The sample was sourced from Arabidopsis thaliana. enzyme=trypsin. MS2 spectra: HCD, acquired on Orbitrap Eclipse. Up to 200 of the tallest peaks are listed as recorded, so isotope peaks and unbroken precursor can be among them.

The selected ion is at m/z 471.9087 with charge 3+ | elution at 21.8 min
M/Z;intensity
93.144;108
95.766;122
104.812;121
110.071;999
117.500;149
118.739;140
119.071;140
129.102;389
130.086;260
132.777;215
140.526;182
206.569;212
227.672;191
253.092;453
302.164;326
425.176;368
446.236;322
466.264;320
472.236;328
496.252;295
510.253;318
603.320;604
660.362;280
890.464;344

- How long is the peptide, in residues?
  It contains 13 residues.

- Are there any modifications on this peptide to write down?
  Modifications to report: none.

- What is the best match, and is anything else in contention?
  HDATVSTVHAFTK (very strong, 99%)

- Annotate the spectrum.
  110.071 imm(H)
603.320 y5
253.092 b2
129.102 y1-H2O
425.176 b4
890.464 y8
302.164 y5^2+
466.264 y4
510.253 b10^2+
130.086 y1-NH3

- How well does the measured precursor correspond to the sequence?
  Taking 471.9089 as the calculated m/z, the error equals -0.4 ppm.

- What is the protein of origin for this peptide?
  Bifunctional protein FolD 1, mitochondrial (FOLD1, A2RVV7), residues 244 to 256; it is shared, with other genes numbering 4.

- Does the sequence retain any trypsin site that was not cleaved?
  There are none.

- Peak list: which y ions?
  y4, y5 and y8.